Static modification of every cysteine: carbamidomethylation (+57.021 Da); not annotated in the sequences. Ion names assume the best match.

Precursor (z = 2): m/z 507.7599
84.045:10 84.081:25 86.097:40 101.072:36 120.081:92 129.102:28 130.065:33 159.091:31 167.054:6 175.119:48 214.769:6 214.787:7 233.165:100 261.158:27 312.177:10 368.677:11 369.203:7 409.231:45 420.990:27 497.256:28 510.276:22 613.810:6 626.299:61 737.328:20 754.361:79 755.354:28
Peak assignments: 175.12 -> y1; 312.18 -> y2; 369.20 -> y3; 497.26 -> y4; 626.30 -> y5; 754.36 -> y6; 261.16 -> b2; 737.33 -> y6-NH3; 368.68 -> y6-H2O++; 233.17 -> a2; 84.05 -> immonium E-H2O; 86.10 -> immonium L/I; 101.07 -> immonium Q; 120.08 -> immonium F
Best candidate: FLQEQGHR, probability 99%
Calculated mass: 1013.5043 Da
Explained intensity: 68%
Backbone bonds with an ion: 6 of 7
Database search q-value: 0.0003
Measured neutral mass: 1013.505 Da
Order not shown by the fragments: F1-L2

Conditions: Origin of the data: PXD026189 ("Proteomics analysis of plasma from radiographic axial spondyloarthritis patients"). This one is from Homo sapiens. Sample conditions: material: depleted plasma; treatment: adalimumab; clinical group: axial spondyloarthritis, non-responder. Peptides were generated by digestion with trypsin. Recorded on Q Exactive HF.